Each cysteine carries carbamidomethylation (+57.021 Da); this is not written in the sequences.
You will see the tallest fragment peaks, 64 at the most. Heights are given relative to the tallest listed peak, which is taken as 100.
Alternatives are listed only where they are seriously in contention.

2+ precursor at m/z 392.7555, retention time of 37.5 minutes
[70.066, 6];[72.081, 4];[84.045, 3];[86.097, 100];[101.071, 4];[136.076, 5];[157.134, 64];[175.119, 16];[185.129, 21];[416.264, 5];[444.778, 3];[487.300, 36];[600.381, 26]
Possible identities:
1. ALIAQLR | 98%
Modified residues: none | Molecular formula: C35H65N11O9 | Calculated mass: 783.4967 Da | Residues whose order the peaks leave open: A1-L2, Q5-L6
Peak assignments: 84.045 = imm. Q-NH3; 86.097 = imm. L/I; 101.071 = imm. Q; 157.134 = a_2+; 175.119 = y_1+; 185.129 = b_2+; 416.264 = y_3+; 487.300 = y_4+; 600.381 = y_5+

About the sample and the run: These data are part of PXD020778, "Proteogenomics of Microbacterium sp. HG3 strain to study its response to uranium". Species sampled: Microbacterium sp. Experimental condition: strain: HG3. The protein sample was treated with trypsin for digestion. Mass spectrometer used: Q Exactive HF.